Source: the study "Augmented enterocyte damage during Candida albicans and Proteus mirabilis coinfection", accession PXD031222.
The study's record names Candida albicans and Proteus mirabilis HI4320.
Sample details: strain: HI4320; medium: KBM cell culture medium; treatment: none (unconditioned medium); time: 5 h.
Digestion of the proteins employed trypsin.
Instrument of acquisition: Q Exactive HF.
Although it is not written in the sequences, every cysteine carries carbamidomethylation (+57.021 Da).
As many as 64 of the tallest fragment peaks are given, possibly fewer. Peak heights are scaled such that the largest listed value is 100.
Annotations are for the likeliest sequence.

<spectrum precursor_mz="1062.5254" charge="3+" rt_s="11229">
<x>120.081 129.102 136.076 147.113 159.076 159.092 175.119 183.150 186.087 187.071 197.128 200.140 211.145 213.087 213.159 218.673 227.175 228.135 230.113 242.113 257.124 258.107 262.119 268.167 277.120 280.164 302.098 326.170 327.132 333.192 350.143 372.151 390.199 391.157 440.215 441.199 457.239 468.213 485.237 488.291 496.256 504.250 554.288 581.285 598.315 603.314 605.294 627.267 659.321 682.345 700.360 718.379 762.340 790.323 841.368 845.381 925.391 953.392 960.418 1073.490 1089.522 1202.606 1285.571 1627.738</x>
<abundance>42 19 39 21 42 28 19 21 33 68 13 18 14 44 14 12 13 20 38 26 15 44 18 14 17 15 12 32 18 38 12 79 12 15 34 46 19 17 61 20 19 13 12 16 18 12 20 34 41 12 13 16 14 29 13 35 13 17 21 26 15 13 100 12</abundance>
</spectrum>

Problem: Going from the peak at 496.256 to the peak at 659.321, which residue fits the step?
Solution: The spacing comes out at 163.065. That corresponds to tyrosine (Y), residue mass 163.063.

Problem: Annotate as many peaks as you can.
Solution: 147.113: y1 +K; 333.192: y2 +W; 496.256: y3 +Y; 659.321: y4 +Y; 845.381: y6 +GE; 960.418: y7 +D; 1073.490: y8 +L; 1285.571: y10 +PD; 187.071: b2 +DA; 258.107: b3 +A; 372.151: b4 +N; 485.237: b5 +I; 598.315: b6 +L; 1089.522: b10; 1202.606: b11 +I; 129.102: y1-H2O; 468.213: b5-NH3; 581.285: b6-NH3; 682.345: b7-NH3; 159.076: a2; 230.113: a3; 457.239: a5; 183.150: int. LP-CO; 186.087: int. AN; 200.140: int. NI-CO; 211.145: int. LP; 213.087: int. PD; 213.159: int. IV; 227.175: int. IL; 228.135: int. NI; 257.124: int. AAN; 262.119: int. NF; 277.120: int. FE; 302.098: int. DGE; 326.170: int. LPD; 327.132: int. YY; 390.199: int. FEI; 441.199: int. PDLD; 627.267: int. PDLDGE; 120.081: immonium F; 136.076: immonium Y; 159.092: immonium W

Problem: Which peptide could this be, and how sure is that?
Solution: DAANILTNFEIVVSATQLPDLDGEYYWK
Assignment confidence: firm, 99%

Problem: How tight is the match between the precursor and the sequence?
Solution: Computed m/z 1062.5274, giving -1.9 ppm error.